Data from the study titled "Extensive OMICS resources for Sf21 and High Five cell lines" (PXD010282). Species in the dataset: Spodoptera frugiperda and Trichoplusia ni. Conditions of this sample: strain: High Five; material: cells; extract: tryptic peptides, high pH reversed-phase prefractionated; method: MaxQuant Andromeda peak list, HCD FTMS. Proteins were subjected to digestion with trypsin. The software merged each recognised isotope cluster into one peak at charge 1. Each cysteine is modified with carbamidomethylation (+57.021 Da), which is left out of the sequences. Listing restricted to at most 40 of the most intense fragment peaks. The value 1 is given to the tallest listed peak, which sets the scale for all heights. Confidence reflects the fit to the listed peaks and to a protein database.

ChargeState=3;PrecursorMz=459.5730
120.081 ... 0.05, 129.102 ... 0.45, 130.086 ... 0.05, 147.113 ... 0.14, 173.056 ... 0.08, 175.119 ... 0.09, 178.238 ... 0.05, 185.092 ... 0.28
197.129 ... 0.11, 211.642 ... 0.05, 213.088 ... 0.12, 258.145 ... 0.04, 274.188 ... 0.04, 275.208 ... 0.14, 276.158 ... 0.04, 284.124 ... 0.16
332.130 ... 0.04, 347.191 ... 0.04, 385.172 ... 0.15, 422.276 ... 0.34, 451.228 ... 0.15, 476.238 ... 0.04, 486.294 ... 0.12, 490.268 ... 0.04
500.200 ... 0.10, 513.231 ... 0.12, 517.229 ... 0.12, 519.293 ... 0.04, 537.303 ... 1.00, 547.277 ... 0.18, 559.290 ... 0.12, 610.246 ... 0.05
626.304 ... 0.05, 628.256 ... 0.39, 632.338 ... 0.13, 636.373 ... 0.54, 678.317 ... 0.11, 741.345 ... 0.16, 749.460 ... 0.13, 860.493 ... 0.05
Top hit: DPATDQLVN[+0.9840]FKK
Posterior probability: 98%
Modifications: deamidation on N9
Theoretical neutral mass: 1375.6983 Da
Mass error: -0.9 ppm
Intensity explained: 75%
Bonds covered: 10 of 11
From protein: Catalase (LOC113495760, A0A7E5VQN8)
Protein positions: 5-16
Taxon: Trichoplusia ni
Fragment assignments: 147.11 -> y1+; 275.21 -> y2+; 422.28 -> y3+; 211.64 -> y3++; 537.30 -> y4+; 636.37 -> y5+; 749.46 -> y6+; 213.09 -> b2+; 284.12 -> b3+; 385.17 -> b4+; 500.20 -> b5+; 628.26 -> b6+; 741.35 -> b7+; 129.10 -> y1-H2O+; 130.09 -> y1-NH3+; 519.29 -> y4-H2O+; 860.49 -> y7-NH3+; 610.25 -> b6-H2O+; 185.09 -> a2+; 490.27 -> int(VN[+0.9840]FK); 513.23 -> int(PATDQ); 120.08 -> immonium F